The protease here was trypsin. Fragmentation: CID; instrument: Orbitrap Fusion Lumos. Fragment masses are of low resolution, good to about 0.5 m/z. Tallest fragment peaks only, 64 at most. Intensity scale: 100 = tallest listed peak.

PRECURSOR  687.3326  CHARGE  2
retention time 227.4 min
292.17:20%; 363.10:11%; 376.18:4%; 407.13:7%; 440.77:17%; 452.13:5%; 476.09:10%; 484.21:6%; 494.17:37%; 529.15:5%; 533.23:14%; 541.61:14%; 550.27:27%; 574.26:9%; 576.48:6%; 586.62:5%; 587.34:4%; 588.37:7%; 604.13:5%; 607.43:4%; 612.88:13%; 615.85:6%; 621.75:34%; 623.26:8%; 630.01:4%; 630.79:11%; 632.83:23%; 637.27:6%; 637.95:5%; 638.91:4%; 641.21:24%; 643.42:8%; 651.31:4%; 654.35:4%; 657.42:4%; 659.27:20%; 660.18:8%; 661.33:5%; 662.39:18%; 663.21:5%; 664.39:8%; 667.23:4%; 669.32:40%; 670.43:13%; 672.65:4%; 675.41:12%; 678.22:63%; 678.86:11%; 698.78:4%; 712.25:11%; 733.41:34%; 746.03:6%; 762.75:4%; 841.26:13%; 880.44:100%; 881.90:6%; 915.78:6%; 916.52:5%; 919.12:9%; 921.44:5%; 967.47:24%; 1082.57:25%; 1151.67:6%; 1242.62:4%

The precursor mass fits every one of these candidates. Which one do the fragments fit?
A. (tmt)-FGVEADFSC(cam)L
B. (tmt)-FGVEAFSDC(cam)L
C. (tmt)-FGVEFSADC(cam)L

B

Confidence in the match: 0.99
Peak identities: y2 = 292.17, y3 = 407.13, y4-H2O = 476.09, y4 = 494.17, b3 = 533.23, y5-H2O = 623.26, y5 = 641.21, b4 = 662.39, b4 M+1 = 663.21, p-H2O^2 = 678.22, y6 = 712.25, b5 = 733.41, y7 = 841.26, b6 = 880.44, b7 = 967.47, b8 = 1082.57, b9 = 1242.62